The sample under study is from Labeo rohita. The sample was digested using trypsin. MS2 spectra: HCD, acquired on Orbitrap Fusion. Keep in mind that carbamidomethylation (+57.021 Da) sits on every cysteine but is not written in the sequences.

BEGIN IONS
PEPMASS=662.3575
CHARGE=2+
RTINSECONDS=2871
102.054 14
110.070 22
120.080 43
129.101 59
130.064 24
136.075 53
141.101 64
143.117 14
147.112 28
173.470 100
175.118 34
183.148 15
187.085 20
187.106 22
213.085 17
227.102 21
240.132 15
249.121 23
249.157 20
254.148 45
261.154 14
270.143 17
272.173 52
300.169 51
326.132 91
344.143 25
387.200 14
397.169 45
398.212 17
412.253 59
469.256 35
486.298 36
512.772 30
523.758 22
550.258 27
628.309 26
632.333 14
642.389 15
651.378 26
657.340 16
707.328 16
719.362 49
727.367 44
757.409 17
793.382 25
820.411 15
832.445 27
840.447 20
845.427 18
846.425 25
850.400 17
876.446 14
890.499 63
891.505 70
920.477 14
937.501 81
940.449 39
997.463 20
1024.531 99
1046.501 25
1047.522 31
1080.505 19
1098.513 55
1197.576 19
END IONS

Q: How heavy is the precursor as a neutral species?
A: 1322.700 Da; that is (m/z − 1.00728) times 2.

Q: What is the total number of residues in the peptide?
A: A total of 11 residues.

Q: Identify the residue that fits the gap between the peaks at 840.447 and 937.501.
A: Delta = 97.054; match: proline (P) (residue mass 97.053).

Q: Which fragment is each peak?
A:
y9	1024.53
y8	937.50
y1-18	129.10
a2	272.17
b2	300.17
y6	727.37
y8(2+)	469.26
y9(2+)	512.77
y1	147.11
immonium H	110.07
y7	840.45
y3	398.21
y2	261.15
y8-17	920.48
immonium E	102.05
b3	387.20

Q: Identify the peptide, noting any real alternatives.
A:
1. LWSPIVTEHNK, 99%

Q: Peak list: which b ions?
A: b2 and b3.